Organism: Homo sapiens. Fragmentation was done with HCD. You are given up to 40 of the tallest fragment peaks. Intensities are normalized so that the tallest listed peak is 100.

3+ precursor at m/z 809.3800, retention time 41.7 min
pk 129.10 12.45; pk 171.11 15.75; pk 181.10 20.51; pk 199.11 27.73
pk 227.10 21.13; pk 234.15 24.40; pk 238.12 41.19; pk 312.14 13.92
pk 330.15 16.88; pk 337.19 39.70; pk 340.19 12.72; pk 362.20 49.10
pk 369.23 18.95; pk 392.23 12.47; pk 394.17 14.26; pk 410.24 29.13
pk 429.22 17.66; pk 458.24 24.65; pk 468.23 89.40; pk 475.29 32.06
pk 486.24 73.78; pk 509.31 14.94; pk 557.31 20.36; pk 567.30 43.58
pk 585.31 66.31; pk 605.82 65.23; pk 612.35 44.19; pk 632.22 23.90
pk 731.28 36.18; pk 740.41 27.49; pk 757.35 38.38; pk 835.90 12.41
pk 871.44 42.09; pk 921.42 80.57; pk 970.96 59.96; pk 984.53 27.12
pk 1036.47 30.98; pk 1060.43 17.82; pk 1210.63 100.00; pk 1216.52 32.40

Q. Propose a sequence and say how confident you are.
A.
* VGPTMVGDEQSDPELMQHLGASK: 99%

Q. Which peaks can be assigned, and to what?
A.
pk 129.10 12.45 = a2+; pk 171.11 15.75 = int LG; pk 181.10 20.51 = int PT-H2O; pk 199.11 27.73 = int PT
pk 227.10 21.13 = int PE; pk 234.15 24.40 = y2+; pk 238.12 41.19 = ?; pk 312.14 13.92 = int PTM-H2O
pk 330.15 16.88 = int PTM; pk 337.19 39.70 = b4-H2O+; pk 340.19 12.72 = int PEL; pk 362.20 49.10 = y4+
pk 369.23 18.95 = ?; pk 392.23 12.47 = ?; pk 394.17 14.26 = ?; pk 410.24 29.13 = ?
pk 429.22 17.66 = int PTMV; pk 458.24 24.65 = a5+; pk 468.23 89.40 = b5-H2O+; pk 475.29 32.06 = y5+
pk 486.24 73.78 = b5+; pk 509.31 14.94 = ?; pk 557.31 20.36 = a6+; pk 567.30 43.58 = b6-H2O+
pk 585.31 66.31 = b6+; pk 605.82 65.23 = y11++; pk 612.35 44.19 = y6+; pk 632.22 23.90 = ?
pk 731.28 36.18 = ?; pk 740.41 27.49 = y7+; pk 757.35 38.38 = b8+; pk 835.90 12.41 = ?
pk 871.44 42.09 = y8+; pk 921.42 80.57 = y17++; pk 970.96 59.96 = y18++; pk 984.53 27.12 = y9+
pk 1036.47 30.98 = y19++; pk 1060.43 17.82 = ?; pk 1210.63 100.00 = y11+; pk 1216.52 32.40 = b12+

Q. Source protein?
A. GTP cyclohydrolase 1 feedback regulatory protein (GCHFR, P30047), residues 14 to 36.

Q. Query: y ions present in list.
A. y2, y4, y5, y6, y7, y8, y9, y11, y17, y18 and y19.